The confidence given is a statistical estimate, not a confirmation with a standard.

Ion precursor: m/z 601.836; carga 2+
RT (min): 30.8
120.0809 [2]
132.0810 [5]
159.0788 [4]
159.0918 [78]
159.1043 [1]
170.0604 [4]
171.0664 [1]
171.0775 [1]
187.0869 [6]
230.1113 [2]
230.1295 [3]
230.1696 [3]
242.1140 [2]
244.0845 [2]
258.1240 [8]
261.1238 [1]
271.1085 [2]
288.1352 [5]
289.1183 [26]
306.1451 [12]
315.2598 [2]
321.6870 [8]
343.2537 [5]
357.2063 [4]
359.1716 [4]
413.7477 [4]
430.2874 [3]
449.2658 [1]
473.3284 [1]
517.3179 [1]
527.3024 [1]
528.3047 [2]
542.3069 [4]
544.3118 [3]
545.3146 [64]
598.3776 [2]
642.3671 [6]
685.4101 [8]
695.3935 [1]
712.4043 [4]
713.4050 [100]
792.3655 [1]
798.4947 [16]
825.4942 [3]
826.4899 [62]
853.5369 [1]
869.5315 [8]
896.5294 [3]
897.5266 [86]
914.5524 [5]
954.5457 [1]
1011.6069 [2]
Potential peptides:
1. (tmt)-LSDPALAWT: 0.99
Molecular formula: C53[13C]4H88N11[15N]O16
Theoretical neutral mass: 1201.6546 Da
Matched intensity: 82%
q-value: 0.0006
Protein's organism: Chlamydomonas reinhardtii
Fragment ions:
159.0918  imm(W)
230.1295  int. AW-CO
230.1696  whole tag
258.1240  int. AW
288.1352  y2-H2O
306.1451  y2
315.2598  a1
343.2537  b1
359.1716  y3-H2O
430.2874  b2
517.3179  a3
527.3024  b3-H2O
545.3146  b3
642.3671  b4
685.4101  a5
695.3935  b5-H2O
713.4050  b5
798.4947  a6
826.4899  b6
869.5315  a7
897.5266  b7

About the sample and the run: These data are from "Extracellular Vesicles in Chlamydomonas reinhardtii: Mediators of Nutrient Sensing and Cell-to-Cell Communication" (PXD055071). Biological source: Chlamydomonas reinhardtii. Experimental condition: material: extracellular vesicles from culture medium. Protease: trypsin. Spectra from Orbitrap Fusion, fragmentation method HCD.